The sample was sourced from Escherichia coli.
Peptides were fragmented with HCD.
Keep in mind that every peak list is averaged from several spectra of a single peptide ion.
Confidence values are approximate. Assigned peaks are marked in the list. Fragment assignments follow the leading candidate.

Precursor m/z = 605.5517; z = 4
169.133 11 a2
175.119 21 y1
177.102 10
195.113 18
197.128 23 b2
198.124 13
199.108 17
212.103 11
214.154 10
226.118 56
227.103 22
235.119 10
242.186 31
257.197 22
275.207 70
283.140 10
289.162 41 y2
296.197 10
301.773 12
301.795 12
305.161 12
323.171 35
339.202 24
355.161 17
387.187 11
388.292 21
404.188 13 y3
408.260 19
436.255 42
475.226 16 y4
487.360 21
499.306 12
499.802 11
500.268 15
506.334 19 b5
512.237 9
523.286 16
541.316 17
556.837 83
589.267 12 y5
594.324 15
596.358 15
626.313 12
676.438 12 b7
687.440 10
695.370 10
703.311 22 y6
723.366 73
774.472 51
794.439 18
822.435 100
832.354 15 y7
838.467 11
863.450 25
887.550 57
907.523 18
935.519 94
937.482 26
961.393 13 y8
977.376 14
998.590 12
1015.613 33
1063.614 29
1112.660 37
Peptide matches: {"VPLPVVAQTAPEQQEENNADNR": "99%"}
Elemental formula: C101H163N31O38; Monoisotopic mass: 2418.1775 Da; Matched intensity: 14%; Backbone bonds with an ion: 11 of 21; Protein match: Ribonuclease E (rne, P21513); Protein positions: 768-789; Taxon: Escherichia coli